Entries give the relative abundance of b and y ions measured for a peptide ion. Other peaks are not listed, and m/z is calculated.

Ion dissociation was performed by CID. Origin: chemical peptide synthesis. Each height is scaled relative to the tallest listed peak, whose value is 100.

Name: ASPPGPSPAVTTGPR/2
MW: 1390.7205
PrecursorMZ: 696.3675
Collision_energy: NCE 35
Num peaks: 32
256.129 1 b3
272.172 1 y2
329.193 1 y3
351.201 1 y7(2+)
353.182 1 b4
410.203 1 b5
430.241 1 y4
443.243 1 y9(2+)
491.769 1 y10(2+)
507.256 1 b6
520.280 1 y11(2+)
531.289 1 y5
568.807 1 y12(2+)
594.288 1 b7
617.333 100 y13(2+)
630.357 1 y6
660.849 1 y14(2+)
691.341 1 b8
701.394 1 y7
762.378 1 b9
798.447 1 y8
861.446 1 b10
885.479 1 y9
962.494 1 b11
982.532 1 y10
1039.553 1 y11
1063.542 1 b12
1120.563 1 b13
1136.606 2 y12
1217.616 1 b14
1233.659 1 y13
1320.691 1 y14

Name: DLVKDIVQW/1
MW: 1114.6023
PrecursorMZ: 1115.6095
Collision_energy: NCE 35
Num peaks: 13
328.187 7 b3
333.156 1 y2
432.224 1 y3
456.282 59 b4
545.308 1 y4
571.309 46 b5
660.335 2 y5
684.393 73 b6
783.461 97 b7
788.430 41 y6
887.499 13 y7
911.520 100 b8
1000.583 21 y8

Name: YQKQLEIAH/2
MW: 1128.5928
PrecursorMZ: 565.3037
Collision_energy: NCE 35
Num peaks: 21
227.114 14 y2
235.124 1 y4(2+)
292.129 41 b2
331.187 1 b5(2+)
340.198 16 y3
355.695 1 y6(2+)
419.743 38 y7(2+)
420.224 38 b3
452.250 2 b7(2+)
469.241 17 y4
483.772 12 y8(2+)
487.769 2 b8(2+)
548.283 97 b4
582.325 23 y5
661.367 9 b5
710.383 36 y6
790.409 15 b6
838.478 100 y7
903.493 20 b7
966.537 1 y8
974.531 51 b8

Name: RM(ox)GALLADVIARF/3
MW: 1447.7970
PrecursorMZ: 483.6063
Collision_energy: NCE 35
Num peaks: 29
166.086 18 y1
197.116 1 y3(2+)
273.147 2 b5(2+)
303.192 3 y5(2+)
304.144 1 b2
322.187 8 y2
329.689 6 b6(2+)
360.706 6 y6(2+)
365.207 17 b7(2+)
393.224 29 y3
396.224 8 y7(2+)
422.721 13 b8(2+)
432.202 2 b4
452.766 6 y8(2+)
472.255 54 b9(2+)
506.309 51 y4
509.308 1 y9(2+)
528.797 23 b10(2+)
545.286 2 b5
564.316 17 b11(2+)
573.338 1 y11(2+)
605.377 5 y5
642.366 100 b12(2+)
658.370 5 b6
720.404 9 y6
729.408 4 b7
791.441 2 y7
844.435 5 b8
943.503 2 b9

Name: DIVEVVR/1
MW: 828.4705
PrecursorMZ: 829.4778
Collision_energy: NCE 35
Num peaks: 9
274.187 1 y2
328.187 8 b3
373.256 13 y3
457.229 16 b4
502.298 2 y4
556.298 13 b5
601.367 3 y5
655.366 2 b6
714.451 100 y6

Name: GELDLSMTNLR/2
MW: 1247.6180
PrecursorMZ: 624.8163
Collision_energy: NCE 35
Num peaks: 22
175.119 1 y1
187.071 2 b2
288.203 6 y2
300.155 10 b3
361.187 1 y6(2+)
402.246 20 y3
415.182 14 b4
417.729 1 y7(2+)
475.242 1 y8(2+)
503.294 49 y4
528.266 56 b5
531.784 39 y9(2+)
596.306 2 y10(2+)
634.334 53 y5
721.366 100 y6
746.339 25 b7
834.450 28 y7
847.387 11 b8
949.477 31 y8
961.430 5 b9
1062.561 7 y9
1074.514 7 b10

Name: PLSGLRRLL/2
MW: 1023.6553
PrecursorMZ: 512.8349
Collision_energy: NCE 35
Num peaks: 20
211.144 16 b2
245.186 4 y2
279.198 2 y4(2+)
298.176 5 b3
355.198 4 b4
364.250 5 y6(2+)
390.746 56 b7(2+)
401.287 13 y3
407.767 15 y7(2+)
447.288 100 b8(2+)
464.309 6 y8(2+)
468.282 6 b5
557.388 4 y4
624.383 8 b6
670.472 4 y5
727.494 2 y6
780.484 4 b7
814.526 4 y7
893.568 10 b8
927.610 1 y8

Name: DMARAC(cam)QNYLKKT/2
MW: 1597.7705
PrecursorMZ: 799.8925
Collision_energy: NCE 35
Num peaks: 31
247.075 1 b2
248.160 3 y2
318.112 1 b3
353.144 1 b6(2+)
376.255 4 y3
417.173 1 b7(2+)
474.195 4 b8(2+)
474.213 4 b4
489.340 2 y4
545.250 1 b5
555.726 11 b9(2+)
563.290 1 y9(2+)
612.268 2 b10(2+)
641.340 1 y10(2+)
652.403 1 y5
676.316 3 b11(2+)
705.281 2 b6
740.363 100 b12(2+)
742.379 30 y12(2+)
766.446 1 y6
833.339 4 b7
894.504 1 y7
947.382 9 b8
1054.535 1 y8
1110.446 18 b9
1125.572 1 y9
1223.530 59 b10
1281.673 1 y10
1351.625 27 b11
1352.710 15 y11
1479.719 1 b12

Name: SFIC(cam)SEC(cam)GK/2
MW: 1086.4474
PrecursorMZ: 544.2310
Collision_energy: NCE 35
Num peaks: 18
204.134 3 y2
235.108 32 b2
247.107 1 y4(2+)
348.192 17 b3
364.165 8 y3
370.639 2 y6(2+)
427.181 83 y7(2+)
493.208 8 y4
500.715 12 y8(2+)
508.222 12 b4
580.240 37 y5
595.254 2 b5
724.297 3 b6
740.270 100 y6
853.354 71 y7
884.328 5 b7
941.349 3 b8
1000.423 1 y8

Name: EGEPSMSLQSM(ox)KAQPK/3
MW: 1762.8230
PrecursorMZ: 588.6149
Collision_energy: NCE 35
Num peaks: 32
187.071 1 b2
222.134 2 y4(2+)
244.166 4 y2
286.182 2 y5(2+)
316.114 5 b3
372.224 2 y3
403.215 14 y7(2+)
413.167 3 b4
443.261 5 y4
467.245 9 y8(2+)
500.199 4 b5
523.787 25 y9(2+)
567.303 87 y10(2+)
571.356 52 y5
631.239 4 b6
632.823 22 y11(2+)
661.292 3 b12(2+)
676.339 30 y12(2+)
696.810 4 b13(2+)
718.271 4 b7
718.392 4 y6
724.865 100 y13(2+)
760.840 6 b14(2+)
789.387 13 y14(2+)
805.424 5 y7
809.366 10 b15(2+)
817.897 7 y15(2+)
831.355 2 b8
933.482 2 y8
959.414 1 b9
1046.446 1 b10
1046.566 1 y9

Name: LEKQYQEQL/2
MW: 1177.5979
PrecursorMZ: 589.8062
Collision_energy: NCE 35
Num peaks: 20
243.134 38 b2
250.147 1 b4(2+)
260.160 13 y2
371.229 27 b3
389.203 20 y3
395.708 2 b6(2+)
460.230 14 b7(2+)
468.743 43 y7(2+)
499.287 43 b4
517.262 28 y4
524.259 100 b8(2+)
533.264 11 y8(2+)
662.351 45 b5
680.325 18 y5
790.409 75 b6
808.384 27 y6
919.452 62 b7
936.479 64 y7
1047.510 8 b8
1065.521 5 y8